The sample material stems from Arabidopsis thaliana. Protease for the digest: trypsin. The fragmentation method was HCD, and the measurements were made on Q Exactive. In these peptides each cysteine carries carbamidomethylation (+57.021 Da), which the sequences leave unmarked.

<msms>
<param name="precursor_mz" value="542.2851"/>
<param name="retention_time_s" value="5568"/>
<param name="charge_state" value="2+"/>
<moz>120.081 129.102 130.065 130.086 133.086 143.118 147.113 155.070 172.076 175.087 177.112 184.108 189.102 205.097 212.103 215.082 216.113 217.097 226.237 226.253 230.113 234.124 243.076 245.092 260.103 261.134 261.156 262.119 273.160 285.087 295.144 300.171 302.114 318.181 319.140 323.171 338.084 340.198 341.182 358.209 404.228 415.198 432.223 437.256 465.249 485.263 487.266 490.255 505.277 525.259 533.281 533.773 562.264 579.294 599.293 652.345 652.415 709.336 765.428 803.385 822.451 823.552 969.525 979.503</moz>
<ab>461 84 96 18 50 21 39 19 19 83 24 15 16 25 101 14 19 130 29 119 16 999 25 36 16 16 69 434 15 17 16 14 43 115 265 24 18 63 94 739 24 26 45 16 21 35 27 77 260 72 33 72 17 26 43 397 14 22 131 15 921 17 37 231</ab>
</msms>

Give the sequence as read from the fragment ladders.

The neutral mass calculated from the precursor m/z 542.2851 and charge 2+ is 1082.556 Da.

y series | from C-terminus | start H2O + H+ (19.018):
y1 147.113: +128.095 = K
y2 261.156: +114.043 = N
y3 358.209: +97.053 = P
y4 505.277: +147.068 = F
y5 652.345: +147.068 = F
y6 765.428: +113.083 = L/I
y7 822.451: +57.023 = G
y8 969.525: +147.074 = F
MH+ minus the last y ion: 114.04 = N

b ladder as read from the N-terminus, with a proton (1.007) as the base:
b2 262.119: +261.112 = a gap that may be F + N (this step gives no order)
b3 319.140: +57.021 = G
b4 432.223: +113.083 = L/I
b5 579.294: +147.071 = F

Matched peptide: NFGLFFPNK. Calculated mass: 1082.555 Da. Note that the steps do not separate L from I.

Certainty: 99%
Fragment annotation: y(1)+ at 147.11, y(2)+ at 261.16, y(3)+ at 358.21, y(4)+ at 505.28, y(5)+ at 652.35, y(6)+ at 765.43, y(7)+ at 822.45, y(8)+ at 969.53, y(8)++ at 485.26, b(2)+ at 262.12, b(3)+ at 319.14, b(4)+ at 432.22, b(5)+ at 579.29, y(1)-H2O+ at 129.10, y(1)-NH3+ at 130.09, y(3)-H2O+ at 340.20, y(3)-NH3+ at 341.18, y(4)-H2O+ at 487.27, b(2)-NH3+ at 245.09, b(3)-NH3+ at 302.11, b(4)-NH3+ at 415.20, b(5)-NH3+ at 562.26, b(6)-NH3+ at 709.34, a(2)+ at 234.12, a(4)+ at 404.23, precursor-H2O++ at 533.28, precursor-NH3++ at 533.77, int(PN-CO) at 184.11, int(FG) at 205.10, int(PN) at 212.10, int(FF) at 295.14, int(FGL) at 318.18, int(FGLF) at 465.25, Imm-F at 120.08